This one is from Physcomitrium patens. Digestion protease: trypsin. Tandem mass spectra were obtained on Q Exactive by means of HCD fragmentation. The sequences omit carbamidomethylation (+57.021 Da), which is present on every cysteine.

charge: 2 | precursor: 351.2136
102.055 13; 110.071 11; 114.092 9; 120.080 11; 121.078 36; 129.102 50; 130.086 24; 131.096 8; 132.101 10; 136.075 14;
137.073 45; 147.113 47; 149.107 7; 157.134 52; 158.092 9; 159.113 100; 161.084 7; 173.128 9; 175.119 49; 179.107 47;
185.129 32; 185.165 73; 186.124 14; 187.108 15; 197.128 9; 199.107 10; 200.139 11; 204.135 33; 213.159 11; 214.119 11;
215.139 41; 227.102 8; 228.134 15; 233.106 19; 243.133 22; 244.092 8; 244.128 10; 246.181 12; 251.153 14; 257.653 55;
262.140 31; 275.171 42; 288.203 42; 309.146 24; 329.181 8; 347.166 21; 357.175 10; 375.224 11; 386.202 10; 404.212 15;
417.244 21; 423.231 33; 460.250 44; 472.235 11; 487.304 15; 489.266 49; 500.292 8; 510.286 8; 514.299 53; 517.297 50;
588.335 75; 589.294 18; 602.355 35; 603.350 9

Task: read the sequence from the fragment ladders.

The 2+ precursor ion, m/z 351.2136, has neutral mass 700.413 Da.

y ions in order from the C-terminus, measured from water plus a proton (19.018):
y1 147.113: +128.095 = K
y2 204.135: +57.022 = G
y3 275.171: +71.036 = A
y4 404.212: +129.041 = E
y5 517.297: +113.085 = L/I
y6 588.335: +71.038 = A
From the last y ion up to MH+: 113.08 = L/I

Peptide: LALEAGK | calculated mass: 700.412 Da. These steps cannot tell L from I.

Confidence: 0.99
Fragment matches: 102.055 (immonium E); 129.102 (y1-H2O); 130.086 (y1-NH3); 147.113 (y1); 157.134 (a2); 185.129 (b2); 186.124 (y2-H2O); 187.108 (y2-NH3); 204.135 (y2); 275.171 (y3); 386.202 (y4-H2O); 404.212 (y4); 517.297 (y5); 588.335 (y6)